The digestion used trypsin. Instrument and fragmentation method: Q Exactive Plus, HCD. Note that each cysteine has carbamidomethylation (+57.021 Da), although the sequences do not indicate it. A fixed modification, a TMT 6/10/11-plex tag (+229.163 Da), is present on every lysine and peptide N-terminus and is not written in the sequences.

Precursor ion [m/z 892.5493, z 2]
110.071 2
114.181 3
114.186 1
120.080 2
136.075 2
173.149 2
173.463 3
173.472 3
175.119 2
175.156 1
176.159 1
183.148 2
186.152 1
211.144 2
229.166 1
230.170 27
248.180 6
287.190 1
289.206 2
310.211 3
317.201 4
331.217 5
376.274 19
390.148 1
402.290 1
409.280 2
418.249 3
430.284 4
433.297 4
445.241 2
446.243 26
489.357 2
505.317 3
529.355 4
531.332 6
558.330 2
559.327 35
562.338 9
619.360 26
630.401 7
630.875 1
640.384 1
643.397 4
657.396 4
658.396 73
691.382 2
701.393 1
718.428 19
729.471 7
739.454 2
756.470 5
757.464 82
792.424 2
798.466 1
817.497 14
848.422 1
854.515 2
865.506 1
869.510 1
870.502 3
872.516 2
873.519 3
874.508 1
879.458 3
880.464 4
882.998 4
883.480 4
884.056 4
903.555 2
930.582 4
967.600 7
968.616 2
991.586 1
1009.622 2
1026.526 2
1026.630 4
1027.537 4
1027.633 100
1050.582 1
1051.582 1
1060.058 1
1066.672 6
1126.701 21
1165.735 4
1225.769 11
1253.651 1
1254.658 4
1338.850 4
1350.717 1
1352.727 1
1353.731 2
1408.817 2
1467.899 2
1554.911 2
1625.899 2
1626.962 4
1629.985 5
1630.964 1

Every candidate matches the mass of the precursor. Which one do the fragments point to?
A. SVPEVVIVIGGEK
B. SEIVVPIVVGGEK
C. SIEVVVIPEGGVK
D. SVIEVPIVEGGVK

SEIVVPIVVGGEK, option B. Matches (b and y ions) = 8 for A, 22 for B, 13 for C and 15 for D.

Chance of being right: 0.99
Assignments: 183.148 [PI-CO internal] | 211.144 [PI internal] | 230.170 [whole tag] | 289.206 [a1] | 310.211 [VPI internal] | 317.201 [b1] | 376.274 [y1] | 409.280 [IVVP internal] | 418.249 [a2] | 446.243 [b2] | 505.317 [y2] | 531.332 [a3] | 559.327 [b3] | 562.338 [y3] | 619.360 [y4] | 630.401 [a4] | 640.384 [b4-H2O] | 658.396 [b4] | 718.428 [y5] | 729.471 [a5] | 739.454 [b5-H2O] | 757.464 [b5] | 817.497 [y6] | 854.515 [b6] | 930.582 [y7] | 967.600 [b7] | 1009.622 [y8-H2O] | 1027.633 [y8] | 1066.672 [b8] | 1126.701 [y9] | 1165.735 [b9] | 1225.769 [y10] | 1338.850 [y11] | 1408.817 [b12] | 1467.899 [y12]
Probably co-isolated: TVVNLFSTEEGK, charge 2, m/z 891.50; its peaks: 430.284 [b2] | 433.297 [y2] | 529.355 [b3] | 643.397 [b4] | 691.382 [y4] | 792.424 [y5] | 879.458 [y6] | 1026.526 [y7] | 1253.651 [y9] | 1352.727 [y10]